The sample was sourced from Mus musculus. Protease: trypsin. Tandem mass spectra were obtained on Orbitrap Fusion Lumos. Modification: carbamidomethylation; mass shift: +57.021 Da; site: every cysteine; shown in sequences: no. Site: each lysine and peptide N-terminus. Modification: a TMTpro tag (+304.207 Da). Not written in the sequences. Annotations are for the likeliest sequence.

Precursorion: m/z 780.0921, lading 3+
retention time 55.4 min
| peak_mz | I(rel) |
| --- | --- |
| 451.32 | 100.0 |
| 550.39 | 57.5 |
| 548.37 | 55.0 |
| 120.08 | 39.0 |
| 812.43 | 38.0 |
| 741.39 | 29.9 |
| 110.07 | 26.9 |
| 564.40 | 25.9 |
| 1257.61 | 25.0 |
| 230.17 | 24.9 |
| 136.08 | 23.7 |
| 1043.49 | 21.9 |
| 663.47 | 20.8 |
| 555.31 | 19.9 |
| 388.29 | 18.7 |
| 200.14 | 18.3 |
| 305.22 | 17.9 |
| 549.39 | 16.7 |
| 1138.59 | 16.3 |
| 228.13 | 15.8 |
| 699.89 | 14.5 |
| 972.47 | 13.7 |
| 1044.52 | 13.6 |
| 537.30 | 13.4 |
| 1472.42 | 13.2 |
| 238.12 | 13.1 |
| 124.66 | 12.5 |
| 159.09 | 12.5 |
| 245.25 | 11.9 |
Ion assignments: 451.32 = y1+, 550.39 = y2+, 663.47 = y3+, 555.31 = b2+, 741.39 = b3+, 812.43 = b4+, 972.47 = b5+, 1043.49 = b6+, 1257.61 = b8+, 537.30 = b2-H2O+, 136.08 = imm. Y, 159.09 = imm. W, 305.22 = whole tag
Leading candidate: SYWACAVDPASYLVK, probability 99%
PTMs: only the fixed ones; Theoretical neutral mass: 2337.2324 Da; Precursor mass error: +9.4 ppm; Intensity explained: 54%; Bonds covered: 9 of 14; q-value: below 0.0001; Protein: Tripartite motif-containing protein 46 (Trim46, Q7TNM2); Organism: Mus musculus; Precursor neutral mass: 2337.254 Da; Order not shown by the fragments: S1-Y2, V7-D8, P9-Y12